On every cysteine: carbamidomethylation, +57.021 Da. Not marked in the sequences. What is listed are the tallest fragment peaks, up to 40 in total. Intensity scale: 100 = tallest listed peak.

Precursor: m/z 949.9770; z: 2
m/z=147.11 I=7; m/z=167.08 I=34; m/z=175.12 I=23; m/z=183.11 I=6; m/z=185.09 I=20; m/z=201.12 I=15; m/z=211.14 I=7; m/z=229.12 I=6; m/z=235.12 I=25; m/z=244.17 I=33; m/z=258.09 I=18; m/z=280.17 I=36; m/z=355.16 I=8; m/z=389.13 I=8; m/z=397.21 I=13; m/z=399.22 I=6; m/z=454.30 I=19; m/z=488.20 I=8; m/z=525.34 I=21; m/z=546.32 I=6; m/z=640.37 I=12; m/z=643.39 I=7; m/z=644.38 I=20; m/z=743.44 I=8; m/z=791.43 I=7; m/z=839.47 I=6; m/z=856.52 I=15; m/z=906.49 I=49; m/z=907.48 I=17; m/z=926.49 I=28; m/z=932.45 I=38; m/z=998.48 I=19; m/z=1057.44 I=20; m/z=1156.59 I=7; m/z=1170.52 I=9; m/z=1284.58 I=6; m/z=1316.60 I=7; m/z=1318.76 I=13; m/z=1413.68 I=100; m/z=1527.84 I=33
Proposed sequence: STPSLPCMVSAQDAPLPK
Certainty: strong, 90%
PTMs: only the fixed ones; Monoisotopic mass: 1897.9278 Da; Mass error: +6.1 ppm; Intensity explained: 36%; Order taken from the database: S1-L5, P6-C7, M8-V9, A11-Q12, P15-L16
Assigned peaks:
y1	147.11
y2	244.17
b4-H2O	355.16
int. PCM	389.13
int. DAPL	397.21
y4	454.30
int. PCMV	488.20
y5	525.34
y6	640.37
y8	839.47
y9	926.49
y11	1156.59
y13	1413.68

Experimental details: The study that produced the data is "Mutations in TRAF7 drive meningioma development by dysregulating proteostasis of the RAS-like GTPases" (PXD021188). The sample derives from Homo sapiens. Experimental condition: material: primary meningeal cells; extract: tryptic digest, total proteome. Protein cleavage by trypsin. Which instrument? Q Exactive HF.